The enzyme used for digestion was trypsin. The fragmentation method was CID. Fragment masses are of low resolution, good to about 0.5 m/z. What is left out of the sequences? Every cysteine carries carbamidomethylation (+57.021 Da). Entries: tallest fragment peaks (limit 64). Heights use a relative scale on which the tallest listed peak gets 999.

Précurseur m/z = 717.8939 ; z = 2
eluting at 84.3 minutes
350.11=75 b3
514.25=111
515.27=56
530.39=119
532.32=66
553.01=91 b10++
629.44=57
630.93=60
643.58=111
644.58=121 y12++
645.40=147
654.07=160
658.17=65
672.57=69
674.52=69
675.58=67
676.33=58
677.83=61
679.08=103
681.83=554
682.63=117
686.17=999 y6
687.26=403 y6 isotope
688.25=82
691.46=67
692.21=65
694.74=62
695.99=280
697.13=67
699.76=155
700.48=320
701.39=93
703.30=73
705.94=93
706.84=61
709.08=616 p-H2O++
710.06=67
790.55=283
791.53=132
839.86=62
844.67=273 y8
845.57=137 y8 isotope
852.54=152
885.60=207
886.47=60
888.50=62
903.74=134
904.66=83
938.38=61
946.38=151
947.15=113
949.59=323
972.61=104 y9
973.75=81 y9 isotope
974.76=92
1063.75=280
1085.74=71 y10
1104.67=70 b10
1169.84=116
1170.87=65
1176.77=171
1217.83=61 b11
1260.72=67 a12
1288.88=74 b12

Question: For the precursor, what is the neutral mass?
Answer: That works out to 1433.773 Da: (m/z − 1.00728) × 2.

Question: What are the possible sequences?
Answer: M(ox)SDLKGTLELLAK (90%)